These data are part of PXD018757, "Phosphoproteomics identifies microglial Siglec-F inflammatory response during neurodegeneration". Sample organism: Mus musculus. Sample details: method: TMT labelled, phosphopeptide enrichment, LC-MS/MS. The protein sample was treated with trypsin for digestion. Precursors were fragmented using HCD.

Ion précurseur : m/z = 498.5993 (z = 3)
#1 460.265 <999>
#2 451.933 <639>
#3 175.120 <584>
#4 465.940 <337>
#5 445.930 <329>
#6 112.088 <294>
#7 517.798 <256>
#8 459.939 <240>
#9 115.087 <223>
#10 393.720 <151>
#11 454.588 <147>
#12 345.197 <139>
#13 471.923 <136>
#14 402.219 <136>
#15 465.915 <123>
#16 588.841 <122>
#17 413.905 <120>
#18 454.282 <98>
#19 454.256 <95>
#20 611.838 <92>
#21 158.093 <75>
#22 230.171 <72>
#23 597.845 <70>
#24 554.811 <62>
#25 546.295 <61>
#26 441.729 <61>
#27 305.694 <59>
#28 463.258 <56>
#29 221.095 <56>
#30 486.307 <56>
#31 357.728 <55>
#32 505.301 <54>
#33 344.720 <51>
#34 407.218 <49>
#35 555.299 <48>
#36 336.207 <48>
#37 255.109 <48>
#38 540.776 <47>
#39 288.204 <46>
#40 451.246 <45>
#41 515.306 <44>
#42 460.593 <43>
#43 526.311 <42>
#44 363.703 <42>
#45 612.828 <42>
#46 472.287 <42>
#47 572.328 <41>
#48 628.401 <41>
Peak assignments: 175.120 [y1], 288.204 [y2], 345.197 [b1], 402.219 [b2], 515.306 [b3], 336.207 [b4 2+], 393.720 [b5 2+], 158.093 [y1-NH3], 454.282 [y4-H3PO4], 305.694 [y5-H3PO4 2+], 526.311 [y9-H3PO4 2+], 463.258 [b6-NH3 2+], 554.811 [b8-H3PO4 2+], 465.940 [precursor-H3PO4 3+], 112.088 [imm R-NH3], 230.171 [tag ion]
Suggested sequence: [TMT6plex]-DGLRDRPS[Phospho]IR
Match confidence: high
Calculated monoisotopic mass: 1492.7714 Da | Matched intensity: 33% | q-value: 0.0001